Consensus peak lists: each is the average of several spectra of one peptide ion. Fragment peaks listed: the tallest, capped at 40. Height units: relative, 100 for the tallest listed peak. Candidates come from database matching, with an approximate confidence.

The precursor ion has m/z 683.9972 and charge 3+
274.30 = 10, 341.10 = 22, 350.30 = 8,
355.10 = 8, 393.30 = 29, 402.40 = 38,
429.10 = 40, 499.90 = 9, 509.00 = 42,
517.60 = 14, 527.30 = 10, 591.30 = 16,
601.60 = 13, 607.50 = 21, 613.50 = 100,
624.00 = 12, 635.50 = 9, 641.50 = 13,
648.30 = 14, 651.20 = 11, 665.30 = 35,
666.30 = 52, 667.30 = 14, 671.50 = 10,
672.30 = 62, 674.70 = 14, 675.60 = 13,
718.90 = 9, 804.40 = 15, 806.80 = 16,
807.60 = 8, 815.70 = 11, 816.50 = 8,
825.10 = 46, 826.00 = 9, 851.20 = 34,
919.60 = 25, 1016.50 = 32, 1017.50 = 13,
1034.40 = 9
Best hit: VLHAQC[+57.0215]HSTPDSAEDVRK (near certain, 99%)
Molecular formula: C84H136N28O30S
Bond coverage: 9 of 17
Fragment ions:
- y3, 402.40
- y7, 804.40
- y9, 1016.50
- y9 2+, 509.00
- y12 2+, 671.50
- y14 2+, 815.70
- y15 2+, 851.20
- y16 3+, 613.50
- y17 3+, 651.20
- b3, 350.30
- b9, 1034.40
- b11 2+, 624.00
- b15 2+, 825.10
- b17 3+, 635.50
- y9-H2O 2+, 499.90
- y4 or b9 2+, 517.60
- y8 or y16 2+, 919.60
- y9 13C, 1017.50

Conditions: Sample source (organism): Rattus norvegicus. These are CID spectra. Fragment m/z values are accurate only to about 0.5.